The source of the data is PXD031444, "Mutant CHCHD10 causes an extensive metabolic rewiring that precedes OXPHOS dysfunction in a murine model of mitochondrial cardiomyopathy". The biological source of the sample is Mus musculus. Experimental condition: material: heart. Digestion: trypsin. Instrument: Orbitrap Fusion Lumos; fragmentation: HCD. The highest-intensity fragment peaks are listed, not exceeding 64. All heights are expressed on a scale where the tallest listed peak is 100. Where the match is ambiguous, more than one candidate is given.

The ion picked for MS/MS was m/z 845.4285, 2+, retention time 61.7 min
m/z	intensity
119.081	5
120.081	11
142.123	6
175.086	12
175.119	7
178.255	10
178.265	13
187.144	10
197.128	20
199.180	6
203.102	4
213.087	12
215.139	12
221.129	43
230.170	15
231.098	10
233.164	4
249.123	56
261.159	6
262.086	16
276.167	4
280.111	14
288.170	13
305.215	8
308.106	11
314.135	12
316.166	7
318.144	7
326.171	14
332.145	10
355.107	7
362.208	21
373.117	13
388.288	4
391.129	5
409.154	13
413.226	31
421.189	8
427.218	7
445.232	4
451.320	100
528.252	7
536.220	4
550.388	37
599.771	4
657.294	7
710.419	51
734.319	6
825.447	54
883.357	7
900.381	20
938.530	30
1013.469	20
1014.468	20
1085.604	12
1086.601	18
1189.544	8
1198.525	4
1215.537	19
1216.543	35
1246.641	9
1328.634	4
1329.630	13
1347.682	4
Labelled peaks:
451.320 → y(1) +K[TMTpro]
550.388 → y(2) +V
710.419 → y(3) +C[Carbamidomethyl]
825.447 → y(4) +D
938.530 → y(5) +L
1085.604 → y(6) +F
215.139 → b(2) +LT
445.232 → b(4) +ET
197.128 → b(2)-H2O
326.171 → b(3)-H2O
427.218 → b(4)-H2O
734.319 → b(6)-H2O
187.144 → a(2)
314.135 → int. TET-H2O
332.145 → int. TET
373.117 → int. ETC[Carbamidomethyl]-H2O
391.129 → int. ETC[Carbamidomethyl]
409.154 → int. TC[Carbamidomethyl]F
421.189 → int. C[Carbamidomethyl]FL
536.220 → int. C[Carbamidomethyl]FLD
120.081 → F immonium
305.215 → tag ion
Match: LTETC[Carbamidomethyl]FLDC[Carbamidomethyl]VK[TMTpro] [0.99]
Formula: C67[13C]7H121N15[15N]2O23S2
Mass error: -0.8 ppm
Bond coverage: 8 of 10
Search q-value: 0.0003
Taxon: Mus musculus
Precursor neutral mass: 1688.842 Da